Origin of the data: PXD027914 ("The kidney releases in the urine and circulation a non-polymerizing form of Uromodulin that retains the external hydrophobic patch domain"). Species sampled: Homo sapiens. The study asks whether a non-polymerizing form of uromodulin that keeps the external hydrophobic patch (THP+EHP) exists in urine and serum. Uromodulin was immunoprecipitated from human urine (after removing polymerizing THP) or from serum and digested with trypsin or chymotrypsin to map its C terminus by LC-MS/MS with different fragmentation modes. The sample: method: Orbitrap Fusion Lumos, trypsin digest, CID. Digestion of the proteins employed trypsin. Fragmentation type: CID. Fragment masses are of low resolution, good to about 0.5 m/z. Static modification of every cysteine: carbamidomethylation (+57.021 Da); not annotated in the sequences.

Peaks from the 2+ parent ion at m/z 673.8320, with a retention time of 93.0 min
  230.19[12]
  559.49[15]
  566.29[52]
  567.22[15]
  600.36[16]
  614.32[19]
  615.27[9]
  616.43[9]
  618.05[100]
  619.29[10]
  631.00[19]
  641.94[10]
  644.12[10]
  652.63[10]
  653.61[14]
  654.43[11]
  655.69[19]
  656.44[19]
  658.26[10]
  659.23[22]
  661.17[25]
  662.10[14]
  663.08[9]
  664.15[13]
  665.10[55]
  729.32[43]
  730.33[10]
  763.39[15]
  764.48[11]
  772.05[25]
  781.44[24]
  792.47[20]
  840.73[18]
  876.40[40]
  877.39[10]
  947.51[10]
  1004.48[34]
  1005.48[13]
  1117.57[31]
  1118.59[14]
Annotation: 230.19 is b2, 559.49 is y9^2+, 566.29 is y4, 567.22 is y4 isotope, 600.36 is b6-H2O, 665.10 is parent-H2O^2+, 729.32 is y5, 730.33 is y5 isotope, 763.39 is b7-H2O, 781.44 is b7, 876.40 is y6, 877.39 is y6 isotope, 947.51 is y7, 1004.48 is y8, 1005.48 is y8 isotope, 1117.57 is y9, 1118.59 is y9 isotope
Top hit: TQLGAFYPFM[Oxidation]R (good)
Calculated monoisotopic mass: 1345.6489 Da | Precursor mass error: +0.4 ppm | Share of listed intensity explained: 49% | Bonds covered: 6 of 10 | Species: Homo sapiens | Measured neutral mass: 1345.649 Da | Order taken from the database: T1-Q2, P8-R11